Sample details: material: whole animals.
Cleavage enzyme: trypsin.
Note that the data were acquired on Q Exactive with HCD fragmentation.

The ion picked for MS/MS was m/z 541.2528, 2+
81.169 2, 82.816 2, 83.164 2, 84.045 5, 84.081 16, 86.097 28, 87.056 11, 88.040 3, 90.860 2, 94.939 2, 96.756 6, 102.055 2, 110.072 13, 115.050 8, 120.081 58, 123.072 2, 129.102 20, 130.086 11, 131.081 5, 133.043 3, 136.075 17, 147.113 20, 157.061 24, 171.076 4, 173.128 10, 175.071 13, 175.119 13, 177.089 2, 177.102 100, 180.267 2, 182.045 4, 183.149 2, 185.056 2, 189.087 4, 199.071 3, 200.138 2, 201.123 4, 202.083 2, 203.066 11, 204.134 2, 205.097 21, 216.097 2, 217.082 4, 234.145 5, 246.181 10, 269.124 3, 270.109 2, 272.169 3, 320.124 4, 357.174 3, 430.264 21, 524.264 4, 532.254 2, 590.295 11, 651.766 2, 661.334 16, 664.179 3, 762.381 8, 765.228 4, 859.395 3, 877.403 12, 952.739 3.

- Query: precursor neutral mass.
  Take the m/z, subtract 1.00728, multiply what remains by 2, and you get 1080.491 Da.

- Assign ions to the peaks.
  147.113 y1 | 234.145 y2 | 430.264 y4 | 590.295 y5 | 661.334 y6 | 762.381 y7 | 877.403 y8 | 205.097 b2 | 320.124 b3 | 129.102 y1-H2O | 130.086 y1-NH3 | 859.395 y8-H2O | 177.102 a2 | 189.087 int. DT-CO | 199.071 int. DT-H2O | 217.082 int. DT | 84.081 K-NH3 immonium | 88.040 D immonium | 120.081 F immonium | 133.043 C(cam) immonium

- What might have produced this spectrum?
  GFDTAC[Carbamidomethyl]PVSK
Conf.: 0.99

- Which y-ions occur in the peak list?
  y1, y2, y4, y5, y6, y7 and y8.

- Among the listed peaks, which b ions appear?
  b2 and b3.

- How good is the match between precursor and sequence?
  The m/z calculates to 541.2528, so the error is 0.0 ppm.